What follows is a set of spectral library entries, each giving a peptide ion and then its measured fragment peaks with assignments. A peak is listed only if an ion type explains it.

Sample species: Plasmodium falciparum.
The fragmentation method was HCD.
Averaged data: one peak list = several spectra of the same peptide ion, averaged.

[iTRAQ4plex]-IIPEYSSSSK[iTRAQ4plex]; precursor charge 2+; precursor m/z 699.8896
(136.076, 8%) <imm. Y>
(145.108, 83%) <tag ion>
(199.108, 7%) <int. PE-CO>
(227.103, 16%) <int. PE>
(230.198, 22%) <a1>
(258.194, 62%) <b1>
(291.215, 49%) <y1>
(343.284, 5%) <a2>
(371.278, 22%) <b2>
(378.248, 21%) <y2>
(390.167, 5%) <int. PEY>
(465.280, 16%) <y3>
(477.199, 3%) <int. PEYS>
(514.755, 7%) <y8++>
(552.312, 18%) <y4>
(639.344, 23%) <y5>
(802.408, 24%) <y6>
(931.450, 8%) <y7>
(1010.492, 8%) <y8-H2O>
(1028.503, 100%) <y8>
(1141.587, 14%) <y9>
Conf.: confident

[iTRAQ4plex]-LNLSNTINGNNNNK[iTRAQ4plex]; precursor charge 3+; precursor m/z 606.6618
(145.109, 60%) <tag ion>
(172.073, 12%) <int. NG>
(228.136, 14%) <int. NL>
(258.195, 21%) <b1>
(291.217, 100%) <y1>
(388.234, 25%) <y2-NH3>
(405.261, 62%) <y2>
(457.330, 54%) <a3>
(485.325, 94%) <b3>
(502.279, 17%) <y3-NH3>
(519.305, 36%) <y3>
(554.347, 54%) <b4-H2O>
(572.358, 54%) <b4>
(616.321, 16%) <y4-NH3>
(633.349, 25%) <y4>
(668.390, 26%) <b5-H2O>
(686.402, 81%) <b5>
(769.440, 57%) <b6-H2O>
(787.385, 11%) <y6-NH3>
(804.417, 19%) <y6>
(901.432, 32%) <y7-NH3>
(918.460, 33%) <y7>
Conf.: confident

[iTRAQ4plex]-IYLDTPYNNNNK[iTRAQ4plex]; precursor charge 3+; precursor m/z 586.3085
(136.076, 52%) <imm. Y>
(145.109, 46%) <tag ion>
(229.094, 17%) <int. NN>
(258.194, 29%) <b1>
(291.216, 100%) <y1>
(388.232, 20%) <y2-NH3>
(405.259, 67%) <y2>
(421.259, 29%) <b2>
(489.209, 15%) <int. PYNN>
(502.275, 12%) <y3-NH3>
(506.346, 13%) <a3>
(519.302, 26%) <y3>
(534.343, 37%) <b3>
(616.318, 16%) <y4-NH3>
(633.346, 25%) <y4>
(649.370, 95%) <b4>
(730.360, 25%) <y5-NH3>
(732.409, 40%) <b5-H2O>
(747.390, 25%) <y5>
(750.419, 47%) <b5>
(893.426, 12%) <y6-NH3>
Conf.: confident

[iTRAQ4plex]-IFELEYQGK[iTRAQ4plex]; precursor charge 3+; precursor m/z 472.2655
(136.076, 100%) <imm. Y>
(145.110, 40%) <tag ion>
(174.622, 1%) <y2++>
(230.139, 3%) <y3-NH3++>
(230.199, 8%) <a1>
(243.135, 1%) <int. EL>
(258.195, 18%) <b1>
(277.120, 2%) <int. FE>
(291.217, 27%) <y1>
(292.131, 2%) <int. YQ>
(348.238, 59%) <y2>
(405.265, 7%) <b2>
(458.289, 5%) <y3-H2O>
(459.272, 26%) <y3-NH3>
(476.298, 6%) <y3>
(506.313, 7%) <a3>
(534.308, 38%) <b3>
(619.398, 2%) <a4>
(639.362, 3%) <y4>
(647.393, 9%) <b4>
(776.436, 4%) <b5>
Conf.: confident